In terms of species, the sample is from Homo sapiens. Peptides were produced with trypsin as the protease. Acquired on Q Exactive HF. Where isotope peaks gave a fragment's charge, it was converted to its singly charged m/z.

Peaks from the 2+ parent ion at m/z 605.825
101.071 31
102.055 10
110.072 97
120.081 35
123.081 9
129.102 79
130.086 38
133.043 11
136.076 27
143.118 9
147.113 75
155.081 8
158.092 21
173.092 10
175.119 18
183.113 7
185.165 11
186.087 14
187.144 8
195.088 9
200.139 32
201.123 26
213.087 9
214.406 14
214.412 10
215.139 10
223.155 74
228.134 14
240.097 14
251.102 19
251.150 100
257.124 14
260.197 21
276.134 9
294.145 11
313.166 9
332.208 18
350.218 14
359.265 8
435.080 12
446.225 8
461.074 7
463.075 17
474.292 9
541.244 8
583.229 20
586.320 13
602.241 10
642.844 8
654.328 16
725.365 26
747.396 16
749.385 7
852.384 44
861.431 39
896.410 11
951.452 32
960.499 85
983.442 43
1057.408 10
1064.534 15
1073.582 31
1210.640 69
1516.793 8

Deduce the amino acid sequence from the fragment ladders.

Precursor neutral mass is 1209.635 Da (m/z 605.825, charge state 2+).

y fragments, read from the C-terminus, starting with one water and one proton (19.018):
y1 147.113: +128.095 = K
y2 260.197: +113.084 = L/I
y3 359.265: +99.068 = V
y4 474.292: +115.027 = D
y ion 861.431: +387.139 = residues left unassigned
y ion 960.499: +99.068 = V
y ion 1073.582: +113.083 = L/I
Final y -> MH+: 137.06 = H

Reading the b ions from the N-terminus, with a proton (1.007) as the start:
b2 251.150: +250.143 = possibly H + L/I
b3 350.218: +99.068 = V
b ion 852.384: +502.166 = residues left unassigned
b ion 951.452: +99.068 = V
b ion 1064.534: +113.082 = L/I
From the end of the b ladder to the whole peptide (MH+, less water): 128.10 = K

From these steps alone: HLV{387.139}DVLK. Leu and Ile weigh the same, so both are written L.

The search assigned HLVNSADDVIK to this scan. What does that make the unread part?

NSAD accounts for the 387.139 gap (calc. 387.139).
The peptide's calculated mass is 1209.635 Da.

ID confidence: almost certain
Peak labels:
110.072 H immonium
129.102 y1-H2O
130.086 y1-NH3
147.113 y1
223.155 a2
251.150 b2
260.197 y2
332.208 b3-H2O
350.218 b3
359.265 y3
474.292 y4
852.384 b8
861.431 y8
951.452 b9
960.499 y9
1064.534 b10
1073.582 y10
1210.640 prec